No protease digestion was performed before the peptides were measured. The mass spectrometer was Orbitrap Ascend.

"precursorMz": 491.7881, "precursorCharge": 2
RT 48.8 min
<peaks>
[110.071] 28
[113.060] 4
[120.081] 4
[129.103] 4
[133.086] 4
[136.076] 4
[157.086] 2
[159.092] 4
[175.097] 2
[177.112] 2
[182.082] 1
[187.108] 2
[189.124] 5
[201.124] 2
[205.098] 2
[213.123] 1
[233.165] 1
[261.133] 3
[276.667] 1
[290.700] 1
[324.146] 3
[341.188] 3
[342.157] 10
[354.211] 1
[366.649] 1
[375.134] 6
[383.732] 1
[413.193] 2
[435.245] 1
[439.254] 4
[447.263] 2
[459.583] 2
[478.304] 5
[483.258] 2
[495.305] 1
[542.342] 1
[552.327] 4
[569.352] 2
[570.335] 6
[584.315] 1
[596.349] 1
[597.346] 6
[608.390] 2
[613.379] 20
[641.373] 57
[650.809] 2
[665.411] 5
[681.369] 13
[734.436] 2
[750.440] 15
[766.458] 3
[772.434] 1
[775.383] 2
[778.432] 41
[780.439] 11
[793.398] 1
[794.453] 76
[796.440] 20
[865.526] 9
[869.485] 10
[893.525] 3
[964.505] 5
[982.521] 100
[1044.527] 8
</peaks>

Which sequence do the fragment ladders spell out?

A neutral mass of 981.562 Da follows from the precursor at m/z 491.7881 with charge 2+.

With water plus a proton (19.018) as the starting point, the y ladder from the C-terminus reads:
y2 189.124: +170.106 = maybe A + V, or G + L/I; order not shown
y(n) 772.434: +583.310 = an unresolved gap
y(n) 869.485: +97.051 = P
How far from the last y ion to MH+? 113.08 = L/I

Starting from a proton (1.007), the b series reads from the N-terminus:
b(n) 495.305: +494.298 = an unresolved gap
b(n) 608.390: +113.085 = L/I
b(n) 665.411: +57.021 = G
b(n) 794.453: +129.042 = E
b(n) 893.525: +99.072 = V
Delta (MH+ - H2O - last b): 71.03 = A

Across the two ladders, b 495.305 to the complement of y 772.434: 284.16 = maybe Q + R; order not shown

Sequence with mass gaps: LP(284.16 Da)LGEVA. I and L are not distinguished.

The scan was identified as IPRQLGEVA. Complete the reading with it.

284.16: RQ, 284.160 by calculation
The peptide's calculated mass is 981.561 Da.

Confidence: confident
Fragment matches:
- 794.453: b7
- 869.485: y8
- 865.526: a8
- 189.124: y2
- 665.411: b6
- 893.525: b8
- 766.458: a7
- 608.390: b5
- 447.263: b8^2+
- 435.245: y8^2+
- 495.305: b4
- 772.434: y7
Probable co-eluting peptide: RAAGLTAHW (2+, m/z 491.77): y1 205.098, y2 342.157, y3 413.193, b6 570.335, b7 641.373, b8 778.432